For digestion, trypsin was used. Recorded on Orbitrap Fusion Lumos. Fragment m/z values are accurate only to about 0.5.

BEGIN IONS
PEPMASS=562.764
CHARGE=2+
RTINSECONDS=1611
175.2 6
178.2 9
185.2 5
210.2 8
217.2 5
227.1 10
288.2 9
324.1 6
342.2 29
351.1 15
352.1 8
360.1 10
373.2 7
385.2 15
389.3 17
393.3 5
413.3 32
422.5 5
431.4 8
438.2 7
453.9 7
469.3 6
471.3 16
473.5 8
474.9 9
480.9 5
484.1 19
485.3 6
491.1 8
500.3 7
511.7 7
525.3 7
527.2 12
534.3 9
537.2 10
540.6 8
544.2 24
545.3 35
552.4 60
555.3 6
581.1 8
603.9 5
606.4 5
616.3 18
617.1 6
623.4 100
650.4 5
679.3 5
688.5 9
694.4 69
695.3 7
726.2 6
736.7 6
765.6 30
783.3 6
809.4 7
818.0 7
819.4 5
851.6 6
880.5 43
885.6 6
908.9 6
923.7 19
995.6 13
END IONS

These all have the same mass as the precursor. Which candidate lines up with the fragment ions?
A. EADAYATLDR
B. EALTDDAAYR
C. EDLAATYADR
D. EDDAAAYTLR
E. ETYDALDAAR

D; EDDAAAYTLR.

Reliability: 99%
Ions assigned: 175.2 is y1; 217.2 is a2; 227.1 is b2-H2O; 288.2 is y2; 342.2 is b3-H2O; 360.1 is b3; 389.3 is y3; 413.3 is b4-H2O; 534.3 is y4-H2O; 545.3 is a6; 552.4 is y4; 555.3 is b6-H2O; 606.4 is y5-NH3; 623.4 is y5; 694.4 is y6; 695.3 is y6 iso1; 765.6 is y7; 819.4 is b8-H2O; 880.5 is y8; 995.6 is y9